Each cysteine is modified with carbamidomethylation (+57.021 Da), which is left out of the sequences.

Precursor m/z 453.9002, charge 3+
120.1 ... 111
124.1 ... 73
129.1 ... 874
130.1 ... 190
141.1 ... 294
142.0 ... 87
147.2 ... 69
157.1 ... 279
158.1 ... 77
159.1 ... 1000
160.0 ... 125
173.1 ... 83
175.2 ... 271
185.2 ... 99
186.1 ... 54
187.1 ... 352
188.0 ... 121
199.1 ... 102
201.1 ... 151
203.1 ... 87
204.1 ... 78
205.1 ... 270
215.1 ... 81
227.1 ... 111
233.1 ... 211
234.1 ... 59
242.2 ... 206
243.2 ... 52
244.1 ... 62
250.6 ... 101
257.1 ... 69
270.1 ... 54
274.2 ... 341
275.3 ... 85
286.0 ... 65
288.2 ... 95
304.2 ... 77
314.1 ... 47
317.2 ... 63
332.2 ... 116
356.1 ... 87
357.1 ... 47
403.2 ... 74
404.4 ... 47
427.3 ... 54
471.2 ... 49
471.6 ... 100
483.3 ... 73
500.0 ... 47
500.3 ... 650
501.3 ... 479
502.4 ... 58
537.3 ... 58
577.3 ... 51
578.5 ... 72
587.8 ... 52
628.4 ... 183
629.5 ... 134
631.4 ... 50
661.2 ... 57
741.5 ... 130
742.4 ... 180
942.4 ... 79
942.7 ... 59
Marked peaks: 159.1 -> a2 | 500.3 -> y4 | 187.1 -> b2 | 274.2 -> y2 | 157.1 -> y1-H2O | 175.2 -> y1 | 628.4 -> y5 | 741.5 -> y6 | 250.6 -> y4^2+ | 471.6 -> y8^2+ | 288.2 -> b3 | 403.2 -> y3 | 483.3 -> y4-NH3 | 270.1 -> b3-H2O
Sequences that fit:
1. DATMAELKPEVR - confident
Theoretical neutral mass: 1358.6864 Da; Mass error: -5.6 ppm; Share of listed intensity explained: 39%; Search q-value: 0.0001; Source protein: FKBP3 basic tilted helix bundle domain-containing protein (AB1Y20_006610, A0AB34J193); Location: 218-229; Protein's organism: Prymnesium parvum; Observed mass: 1358.679 Da; Order not fixed by the main ion series: D1-A2, A5-E6

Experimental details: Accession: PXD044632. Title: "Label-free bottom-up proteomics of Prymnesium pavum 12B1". Species of origin: Prymnesium parvum. Conditions of this sample: strain: 12B1; material: lyophilized cell pellet; extract: tryptic peptides (urea/SDS lysate). The enzyme used for digestion was trypsin. The mass spectrometer used was Orbitrap Fusion, with HCD as the fragmentation method. Fragment m/z values are accurate only to about 0.5.